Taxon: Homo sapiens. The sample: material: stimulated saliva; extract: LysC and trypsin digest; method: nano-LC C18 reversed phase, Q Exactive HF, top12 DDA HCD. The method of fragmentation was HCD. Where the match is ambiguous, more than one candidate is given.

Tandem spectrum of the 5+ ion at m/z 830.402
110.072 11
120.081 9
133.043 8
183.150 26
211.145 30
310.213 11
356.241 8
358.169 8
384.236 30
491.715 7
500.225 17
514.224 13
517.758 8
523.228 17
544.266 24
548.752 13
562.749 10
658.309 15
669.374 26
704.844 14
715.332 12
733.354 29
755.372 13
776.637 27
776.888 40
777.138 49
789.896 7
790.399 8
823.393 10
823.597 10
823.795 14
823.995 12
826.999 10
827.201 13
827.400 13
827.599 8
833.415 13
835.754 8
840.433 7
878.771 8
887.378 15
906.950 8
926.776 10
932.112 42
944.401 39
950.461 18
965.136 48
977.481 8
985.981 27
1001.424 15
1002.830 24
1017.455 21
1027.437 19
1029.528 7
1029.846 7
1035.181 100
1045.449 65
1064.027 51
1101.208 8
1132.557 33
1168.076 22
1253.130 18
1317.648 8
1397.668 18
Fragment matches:
- 669.374: y(5)
- 704.844: y(12)++
- 733.354: y(13)++
- 789.896: y(14)++
- 833.415: y(15)++
- 906.950: y(16)++
- 950.461: y(17)++
- 985.981: y(18)++
- 1064.027: y(20)++
- 1132.557: y(21)++
- 755.372: y(21)+++
- 1168.076: y(22)++
- 1253.130: y(24)++
- 835.754: y(24)+++
- 1317.648: y(25)++
- 878.771: y(25)+++
- 1397.668: y(26)++
- 932.112: y(26)+++
- 965.136: y(27)+++
- 1002.830: y(28)+++
- 1035.181: y(29)+++
- 384.236: b(4)
- 544.266: b(5)
- 658.309: b(6)
- 715.332: b(7)
- 358.169: b(7)++
- 887.378: b(9)
- 944.401: b(10)
- 1045.449: b(11)
- 523.228: b(11)++
- 1027.437: b(11)-H2O
- 514.224: b(11)-H2O++
- 562.749: b(12)-H2O++
- 356.241: a(4)
- 1017.455: a(11)
- 826.999: precursor-NH3^5
- 183.150: int. PL-CO
- 211.145: int. PL
- 310.213: int. PLV
- 110.072: imm. H
- 120.081: imm. F
- 133.043: imm. C(cam)
- 790.399: y(14)++ isotope
- 827.201: precursor-NH3^5 isotope
- 827.400: precursor-NH3^5 2nd isotope
- 827.599: precursor-NH3^5 3rd isotope
Top candidate: RGGIC[Carbamidomethyl]NGDGGTPLVC[Carbamidomethyl]EGLAHGVASFSLGPC[Carbamidomethyl]GRGPDFFTRV (high)
Mods: carbamidomethylation on C5, carbamidomethylation on C15 and carbamidomethylation on C30 | Monoisotopic mass: 4146.9575 Da | Explained intensity: 78% | Bonds covered: 23 of 39 | Taxon: Homo sapiens | Stretches of unproven order: R1-I4, D8-G9, G17-L18, G21-V22, P29-D35, F36-V40